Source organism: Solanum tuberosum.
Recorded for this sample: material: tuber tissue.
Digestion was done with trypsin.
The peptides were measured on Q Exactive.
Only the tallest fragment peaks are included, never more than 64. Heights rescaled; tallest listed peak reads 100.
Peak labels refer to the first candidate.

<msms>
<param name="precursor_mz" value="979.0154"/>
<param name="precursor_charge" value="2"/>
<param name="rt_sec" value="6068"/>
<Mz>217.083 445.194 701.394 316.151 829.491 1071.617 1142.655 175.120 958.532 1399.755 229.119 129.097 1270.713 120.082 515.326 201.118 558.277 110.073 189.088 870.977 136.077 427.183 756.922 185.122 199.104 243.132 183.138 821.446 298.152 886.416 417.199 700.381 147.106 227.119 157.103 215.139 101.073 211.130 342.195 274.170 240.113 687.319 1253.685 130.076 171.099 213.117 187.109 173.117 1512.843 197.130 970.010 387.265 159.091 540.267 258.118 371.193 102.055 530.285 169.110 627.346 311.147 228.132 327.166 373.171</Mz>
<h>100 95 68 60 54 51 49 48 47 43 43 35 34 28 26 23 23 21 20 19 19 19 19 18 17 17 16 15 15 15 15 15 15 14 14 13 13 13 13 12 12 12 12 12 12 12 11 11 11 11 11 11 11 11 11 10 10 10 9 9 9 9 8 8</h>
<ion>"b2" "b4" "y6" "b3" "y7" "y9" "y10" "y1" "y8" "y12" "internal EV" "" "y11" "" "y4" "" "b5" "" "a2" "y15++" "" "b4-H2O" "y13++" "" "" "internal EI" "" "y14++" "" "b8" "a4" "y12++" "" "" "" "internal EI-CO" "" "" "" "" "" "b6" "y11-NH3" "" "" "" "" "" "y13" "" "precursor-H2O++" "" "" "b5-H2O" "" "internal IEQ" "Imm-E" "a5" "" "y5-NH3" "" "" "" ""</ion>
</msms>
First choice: SEVEIEQALEKGEQLVR
Probability correct: 99%
Next best: -
Formula: C83H141N23O31; Theoretical neutral mass: 1956.0164 Da; Share of listed intensity explained: 69%; From protein: aspartate--tRNA ligase (KY290_025870, A0ABQ7UUU1); Residues: 200-216; Taxon: Solanum tuberosum; Precursor neutral mass: 1956.016 Da; Order not shown by the fragments: S1-E2, G12-E13, Q14-V16